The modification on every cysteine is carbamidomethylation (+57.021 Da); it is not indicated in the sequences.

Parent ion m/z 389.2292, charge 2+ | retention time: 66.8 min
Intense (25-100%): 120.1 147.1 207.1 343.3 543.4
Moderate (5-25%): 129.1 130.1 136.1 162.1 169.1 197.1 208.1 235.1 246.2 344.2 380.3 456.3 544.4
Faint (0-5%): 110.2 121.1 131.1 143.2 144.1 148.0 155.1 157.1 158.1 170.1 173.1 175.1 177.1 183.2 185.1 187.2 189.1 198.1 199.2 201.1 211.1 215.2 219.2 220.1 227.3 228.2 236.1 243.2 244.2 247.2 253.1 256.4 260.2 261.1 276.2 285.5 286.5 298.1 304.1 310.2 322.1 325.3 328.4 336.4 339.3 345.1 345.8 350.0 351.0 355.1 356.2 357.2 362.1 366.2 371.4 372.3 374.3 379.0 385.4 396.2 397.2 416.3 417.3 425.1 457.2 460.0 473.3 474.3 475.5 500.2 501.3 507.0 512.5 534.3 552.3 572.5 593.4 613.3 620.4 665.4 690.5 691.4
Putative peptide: SFSIPVK
Posterior probability: 99%
Competing matches: none close
PTMs: none
Chemical formula: C37H60N8O10
Intensity explained: 61%
Backbone bonds with an ion: 6 of 6
Protein: Apolipoprotein B-100 (APOB, P04114)
Organism: Homo sapiens
Precursor neutral mass: 776.444 Da
Termini: one end was not made by the enzyme
Order not fixed by the main ion series: none
Fragment ions:
120.1 → immonium F
129.1 → y1-H2O+
147.1 → y1+
207.1 → a2+
235.1 → b2+
246.2 → y2+
304.1 → b3-H2O+
322.1 → b3+
325.3 → y3-H2O+
343.3 → y3+
380.3 → precursor-H2O++
456.3 → y4+
457.2 → y4+ isotope
543.4 → y5+
544.4 → y5+ isotope
690.5 → y6+
691.4 → y6+ isotope

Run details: The sample derives from Homo sapiens. Recorded for this sample: material: neuron-derived exosomes from blood plasma; clinical group: Parkinson disease; extract: L1CAM immunocapture, S-trap tryptic digest. Protease for the digest: trypsin. MS instrument: Orbitrap Fusion | fragmentation: HCD. Low-resolution MS/MS; allow 0.5 m/z on fragment masses.